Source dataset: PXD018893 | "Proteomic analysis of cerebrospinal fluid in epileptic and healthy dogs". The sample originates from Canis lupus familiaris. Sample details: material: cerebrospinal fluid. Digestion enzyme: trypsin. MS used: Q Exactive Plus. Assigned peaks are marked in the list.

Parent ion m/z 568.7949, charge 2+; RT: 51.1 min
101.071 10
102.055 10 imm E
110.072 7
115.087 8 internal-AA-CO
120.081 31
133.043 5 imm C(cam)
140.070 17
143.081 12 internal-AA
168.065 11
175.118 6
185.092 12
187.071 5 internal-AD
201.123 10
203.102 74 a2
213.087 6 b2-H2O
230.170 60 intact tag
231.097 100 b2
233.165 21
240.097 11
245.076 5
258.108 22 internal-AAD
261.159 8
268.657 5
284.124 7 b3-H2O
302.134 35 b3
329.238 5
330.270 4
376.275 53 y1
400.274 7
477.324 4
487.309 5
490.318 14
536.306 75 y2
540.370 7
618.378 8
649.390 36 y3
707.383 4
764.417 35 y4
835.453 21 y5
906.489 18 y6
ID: TEAADLC[+57.0215]K[+229.1629] (confidence 99%)
Mass error: +0.6 ppm | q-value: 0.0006 | From protein: CD44 antigen (CD44, A0A8I3PCF8) | Species: Canis lupus | Observed mass: 1135.575 Da | Residues whose order the peaks leave open: T1-E2